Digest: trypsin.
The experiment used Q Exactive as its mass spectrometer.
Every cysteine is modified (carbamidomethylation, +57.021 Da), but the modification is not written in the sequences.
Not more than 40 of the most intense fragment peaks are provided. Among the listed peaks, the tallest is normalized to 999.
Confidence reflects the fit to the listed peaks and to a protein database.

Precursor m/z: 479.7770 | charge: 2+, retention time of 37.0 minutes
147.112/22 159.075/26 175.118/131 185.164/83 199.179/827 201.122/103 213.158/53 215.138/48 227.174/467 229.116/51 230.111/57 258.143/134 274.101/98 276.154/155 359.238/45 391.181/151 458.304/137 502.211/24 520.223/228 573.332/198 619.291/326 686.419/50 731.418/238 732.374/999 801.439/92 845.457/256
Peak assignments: y1 (147.112) | y2 (276.154) | y3 (391.181) | y4 (520.223) | y5 (619.291) | y6 (732.374) | y7 (845.457) | b2 (227.174) | y2-H2O (258.143) | y4-H2O (502.211) | a2 (199.179) | internal-LV-CO (185.164) | internal-VE-CO (201.122) | internal-LV (213.158) | internal-VE (229.116)
Top candidate: ILLVEDEK (confidence 0.99)
Molecular formula: C43H75N9O15
Theoretical neutral mass: 957.5383 Da
Matched intensity: 78%
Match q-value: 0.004
Neutral mass: 957.539 Da